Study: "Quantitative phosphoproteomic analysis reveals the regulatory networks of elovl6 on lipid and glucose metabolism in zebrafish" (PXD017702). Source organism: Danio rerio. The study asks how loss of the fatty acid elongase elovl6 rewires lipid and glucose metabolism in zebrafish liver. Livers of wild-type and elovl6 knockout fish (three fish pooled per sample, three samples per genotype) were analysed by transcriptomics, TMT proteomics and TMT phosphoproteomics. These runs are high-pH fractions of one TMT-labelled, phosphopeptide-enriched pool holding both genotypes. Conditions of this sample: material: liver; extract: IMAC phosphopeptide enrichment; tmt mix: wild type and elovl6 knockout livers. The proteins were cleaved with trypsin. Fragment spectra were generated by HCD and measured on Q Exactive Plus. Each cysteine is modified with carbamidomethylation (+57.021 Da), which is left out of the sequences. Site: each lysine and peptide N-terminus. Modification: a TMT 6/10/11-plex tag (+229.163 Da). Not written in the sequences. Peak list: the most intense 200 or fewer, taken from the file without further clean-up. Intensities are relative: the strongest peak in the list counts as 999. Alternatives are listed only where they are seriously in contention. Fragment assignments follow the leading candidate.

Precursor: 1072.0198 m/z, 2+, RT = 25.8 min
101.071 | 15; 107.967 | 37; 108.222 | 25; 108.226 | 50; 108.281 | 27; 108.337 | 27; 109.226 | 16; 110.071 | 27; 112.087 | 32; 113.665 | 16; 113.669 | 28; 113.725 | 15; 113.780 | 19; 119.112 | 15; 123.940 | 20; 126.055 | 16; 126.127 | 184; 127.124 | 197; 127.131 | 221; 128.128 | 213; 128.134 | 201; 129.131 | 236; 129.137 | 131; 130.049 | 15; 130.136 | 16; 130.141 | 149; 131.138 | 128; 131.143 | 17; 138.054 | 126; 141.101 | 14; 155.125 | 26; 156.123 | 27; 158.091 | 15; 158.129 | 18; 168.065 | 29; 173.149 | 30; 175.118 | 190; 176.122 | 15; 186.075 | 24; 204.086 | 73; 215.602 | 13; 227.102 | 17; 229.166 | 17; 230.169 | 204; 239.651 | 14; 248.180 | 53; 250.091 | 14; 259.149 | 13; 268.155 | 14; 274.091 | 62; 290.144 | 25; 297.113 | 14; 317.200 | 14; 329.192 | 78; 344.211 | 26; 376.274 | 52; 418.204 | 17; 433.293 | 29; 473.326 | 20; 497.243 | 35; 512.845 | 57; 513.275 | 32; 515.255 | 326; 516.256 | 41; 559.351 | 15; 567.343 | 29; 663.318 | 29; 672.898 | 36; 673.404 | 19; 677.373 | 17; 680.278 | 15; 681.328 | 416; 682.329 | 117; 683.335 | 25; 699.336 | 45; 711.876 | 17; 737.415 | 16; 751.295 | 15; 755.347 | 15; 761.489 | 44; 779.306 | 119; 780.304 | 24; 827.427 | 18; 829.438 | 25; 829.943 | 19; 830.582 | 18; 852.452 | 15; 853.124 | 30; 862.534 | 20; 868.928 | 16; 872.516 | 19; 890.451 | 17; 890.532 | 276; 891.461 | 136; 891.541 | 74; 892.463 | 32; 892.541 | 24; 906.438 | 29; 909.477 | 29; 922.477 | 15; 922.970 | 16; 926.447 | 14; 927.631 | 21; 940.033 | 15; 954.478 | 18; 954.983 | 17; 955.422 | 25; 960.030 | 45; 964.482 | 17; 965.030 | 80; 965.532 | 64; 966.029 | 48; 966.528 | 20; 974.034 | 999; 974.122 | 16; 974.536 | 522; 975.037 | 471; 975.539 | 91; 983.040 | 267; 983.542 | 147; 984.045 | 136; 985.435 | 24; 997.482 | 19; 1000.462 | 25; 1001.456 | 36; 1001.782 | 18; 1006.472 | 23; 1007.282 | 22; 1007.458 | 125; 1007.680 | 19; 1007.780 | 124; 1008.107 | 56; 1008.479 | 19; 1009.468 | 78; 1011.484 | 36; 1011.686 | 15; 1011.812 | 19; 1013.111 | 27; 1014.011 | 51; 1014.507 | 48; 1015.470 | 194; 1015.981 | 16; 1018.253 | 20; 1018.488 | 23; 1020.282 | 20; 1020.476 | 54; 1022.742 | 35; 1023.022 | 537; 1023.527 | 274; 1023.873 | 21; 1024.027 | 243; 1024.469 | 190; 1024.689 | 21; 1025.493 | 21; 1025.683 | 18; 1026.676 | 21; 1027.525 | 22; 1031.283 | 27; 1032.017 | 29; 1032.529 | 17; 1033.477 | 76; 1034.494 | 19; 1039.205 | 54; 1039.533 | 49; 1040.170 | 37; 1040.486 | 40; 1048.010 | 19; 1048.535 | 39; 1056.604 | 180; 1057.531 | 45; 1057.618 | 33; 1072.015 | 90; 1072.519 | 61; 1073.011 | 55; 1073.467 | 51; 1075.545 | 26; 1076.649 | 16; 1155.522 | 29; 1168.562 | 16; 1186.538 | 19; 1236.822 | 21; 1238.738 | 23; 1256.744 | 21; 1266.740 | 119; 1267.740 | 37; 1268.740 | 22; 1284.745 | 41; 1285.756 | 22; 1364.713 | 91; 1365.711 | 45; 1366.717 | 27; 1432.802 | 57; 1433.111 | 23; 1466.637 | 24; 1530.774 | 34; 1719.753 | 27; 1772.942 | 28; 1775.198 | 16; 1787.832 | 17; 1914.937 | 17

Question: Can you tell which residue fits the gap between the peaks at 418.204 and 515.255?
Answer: A gap of 97.051 fits proline (P), residue mass 97.053.

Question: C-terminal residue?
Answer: R, that is, arginine.

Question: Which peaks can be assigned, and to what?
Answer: {"112.09": "immonium R-17", "126.13": "tag reporter", "127.12": "tag reporter", "127.13": "tag reporter", "128.13": "tag reporter", "128.13": "tag reporter", "129.13": "tag reporter", "129.14": "tag reporter", "130.14": "tag reporter", "130.14": "tag reporter", "131.14": "tag reporter", "131.14": "tag reporter", "158.09": "y(1)-17", "175.12": "y(1)", "176.12": "y(1) iso1", "230.17": "whole tag", "290.14": "y(2)", "317.20": "b(1)", "418.20": "y(4)", "497.24": "y(5)-18", "515.26": "y(5)", "516.26": "y(5) iso1", "681.33": "y(7)-98", "682.33": "y(7)-98 iso1", "683.34": "y(7)-98 iso2", "761.49": "b(3)", "779.31": "y(7)", "780.30": "y(7) iso1", "862.53": "a(4)", "872.52": "b(4)-18", "890.53": "b(4)", "891.46": "y(9)-98", "891.54": "b(4) iso1", "892.46": "y(9)-98 iso1", "892.54": "b(4) iso2", "1023.02": "parent-98(2+)", "1023.53": "parent-98(2+) iso1", "1024.03": "parent-98(2+) iso2", "1056.60": "b(6)-98", "1072.02": "parent(2+)", "1072.52": "parent(2+) iso1", "1073.01": "parent(2+) iso2", "1155.52": "y(11)-98", "1266.74": "b(8)-98", "1267.74": "b(8)-98 iso1", "1268.74": "b(8)-98 iso2", "1364.71": "b(8)", "1365.71": "b(8) iso1", "1366.72": "b(8) iso2"}

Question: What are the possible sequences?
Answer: SSKEPS[+79.9663]PIPS[+79.9663]PGADR
Match probability: 99%

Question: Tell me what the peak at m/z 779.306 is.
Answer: The signal at m/z 779.306 corresponds to y(7), namely the last 7 residues (PSPGADR), charge 1+.

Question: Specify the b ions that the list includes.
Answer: b1, b3, b4 and b8.